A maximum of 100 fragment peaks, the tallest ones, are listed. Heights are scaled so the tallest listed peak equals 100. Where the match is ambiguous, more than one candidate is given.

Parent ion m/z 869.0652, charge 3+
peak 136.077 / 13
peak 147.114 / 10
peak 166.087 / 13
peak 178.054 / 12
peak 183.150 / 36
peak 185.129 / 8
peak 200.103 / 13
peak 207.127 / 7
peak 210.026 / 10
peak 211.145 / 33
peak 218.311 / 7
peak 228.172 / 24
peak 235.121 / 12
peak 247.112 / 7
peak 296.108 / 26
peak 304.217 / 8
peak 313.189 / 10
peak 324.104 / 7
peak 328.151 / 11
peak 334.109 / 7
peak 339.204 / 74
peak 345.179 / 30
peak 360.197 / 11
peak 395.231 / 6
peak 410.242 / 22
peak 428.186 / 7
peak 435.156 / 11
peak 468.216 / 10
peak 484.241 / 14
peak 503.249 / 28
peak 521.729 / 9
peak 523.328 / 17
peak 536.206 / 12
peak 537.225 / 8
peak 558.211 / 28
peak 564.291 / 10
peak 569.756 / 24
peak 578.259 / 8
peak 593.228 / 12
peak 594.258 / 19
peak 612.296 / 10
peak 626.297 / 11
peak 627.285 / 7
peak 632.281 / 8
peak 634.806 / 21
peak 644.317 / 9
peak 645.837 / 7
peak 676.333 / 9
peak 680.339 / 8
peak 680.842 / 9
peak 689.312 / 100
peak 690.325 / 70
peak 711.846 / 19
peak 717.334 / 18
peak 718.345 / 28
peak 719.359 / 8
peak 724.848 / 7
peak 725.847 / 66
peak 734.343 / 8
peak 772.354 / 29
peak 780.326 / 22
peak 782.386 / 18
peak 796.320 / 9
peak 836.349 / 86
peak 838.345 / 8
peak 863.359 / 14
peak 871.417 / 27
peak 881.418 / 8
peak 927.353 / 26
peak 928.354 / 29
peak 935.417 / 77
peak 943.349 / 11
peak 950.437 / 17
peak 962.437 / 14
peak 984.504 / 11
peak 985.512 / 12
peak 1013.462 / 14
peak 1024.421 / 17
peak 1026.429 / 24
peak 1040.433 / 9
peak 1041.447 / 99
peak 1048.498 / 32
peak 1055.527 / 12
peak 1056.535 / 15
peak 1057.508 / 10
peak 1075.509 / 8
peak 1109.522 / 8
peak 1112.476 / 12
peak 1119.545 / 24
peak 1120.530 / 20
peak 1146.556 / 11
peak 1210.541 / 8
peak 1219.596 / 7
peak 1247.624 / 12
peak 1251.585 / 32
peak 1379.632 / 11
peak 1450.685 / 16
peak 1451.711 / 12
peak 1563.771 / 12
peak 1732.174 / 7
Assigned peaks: 147.11 [y1 +K], 537.23 [y4 +TC(+57.02)E], 594.26 [y5 +G], 780.33 [y7 +GE], 943.35 [y8 +M(+31.99)], 578.26 [y10++ +LV], 734.34 [y13++ +LQA], 324.10 [b2 +C(+57.02)Y], 558.21 [b4 +PH], 928.35 [b8], 1041.45 [b9 +L], 569.76 [b10++ +P], 1251.59 [b11 +L], 626.30 [b11++], 1379.63 [b12 +Q], 690.33 [b12++], 1450.69 [b13 +A], 725.85 [b13++], 1563.77 [b14 +L], 782.39 [b14++], 1024.42 [y9-H2O], 717.33 [b13-NH3++], 296.11 [a2], 313.19 [internal-LQA], 339.20 [internal-PLQ], 410.24 [internal-PLQA], 484.24 [internal-PGSEL], 523.33 [internal-PLQAL], 136.08 [Imm-Y]
Candidate: C(+57.02)YPHPGSELPLQALVM(+31.99)GEGTC(+57.02)EK
Est. probability: 90%
Mods: carbamidomethylation on C1, dioxidation on M16 and carbamidomethylation on C21
Formula: C110H173N29O38S3
Mass error: +3.0 ppm
Explained intensity: 38%
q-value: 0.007
Residues the ladder does not order: C1-Y2, P3-H4, P5-E8, G17-E18, T20-E22

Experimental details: This one is from Homo sapiens. Conditions of this sample: material: conditioned medium; extract: GFP-trap immunoprecipitation after DTBP cross-linking. For digestion, trypsin was used. These are HCD spectra acquired on Q Exactive HF.